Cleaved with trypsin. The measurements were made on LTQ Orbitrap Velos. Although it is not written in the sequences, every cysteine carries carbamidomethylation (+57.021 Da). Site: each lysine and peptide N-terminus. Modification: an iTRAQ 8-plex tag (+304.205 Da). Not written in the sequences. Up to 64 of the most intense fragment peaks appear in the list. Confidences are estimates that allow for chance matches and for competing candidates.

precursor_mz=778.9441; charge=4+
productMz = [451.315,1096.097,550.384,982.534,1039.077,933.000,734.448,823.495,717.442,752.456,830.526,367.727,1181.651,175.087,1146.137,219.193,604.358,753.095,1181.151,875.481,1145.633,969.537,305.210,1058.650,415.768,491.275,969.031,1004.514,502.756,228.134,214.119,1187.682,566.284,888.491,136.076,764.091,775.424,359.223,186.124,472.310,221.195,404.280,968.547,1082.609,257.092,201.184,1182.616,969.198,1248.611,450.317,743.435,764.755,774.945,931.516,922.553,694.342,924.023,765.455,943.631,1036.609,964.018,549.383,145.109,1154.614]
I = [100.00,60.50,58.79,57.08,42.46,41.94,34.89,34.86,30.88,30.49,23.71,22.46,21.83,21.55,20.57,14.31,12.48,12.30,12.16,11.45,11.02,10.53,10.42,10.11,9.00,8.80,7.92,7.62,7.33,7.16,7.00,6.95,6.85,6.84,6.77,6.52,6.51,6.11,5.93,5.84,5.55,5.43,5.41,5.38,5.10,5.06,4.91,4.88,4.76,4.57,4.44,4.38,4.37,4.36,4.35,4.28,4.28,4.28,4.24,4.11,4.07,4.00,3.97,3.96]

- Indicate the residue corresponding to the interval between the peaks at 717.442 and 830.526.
  Between the peaks lies a gap of 113.084, matching leucine or isoleucine (L/I), for which the residue mass is 113.084.

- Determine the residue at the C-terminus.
  Lysine (K)

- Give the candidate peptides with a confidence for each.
  ADILLLDEPTNHLDVINVAW[+15.9949]VK
Chance of being right: 90%

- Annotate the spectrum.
  int(NV-28) = 186.12, int(NV) = 214.12, int(IN) = 228.13, intact tag = 305.21, y1 = 451.32, b2 = 491.28, y2 = 550.38, b3 = 604.36, b4 = 717.44, y3-18 = 734.45, y3 = 752.46, y4 = 823.50, b5 = 830.53, b13^2+ = 875.48, y5 = 922.55, b14^2+ = 933.00, b15^2+ = 982.53, y6 = 1036.61, b16^2+ = 1039.08, b7 = 1058.65, b17^2+ = 1096.10, b18^2+ = 1145.63, b18^2+ iso1 = 1146.14, b19^2+ = 1181.15, b19^2+ iso1 = 1181.65, b8 = 1187.68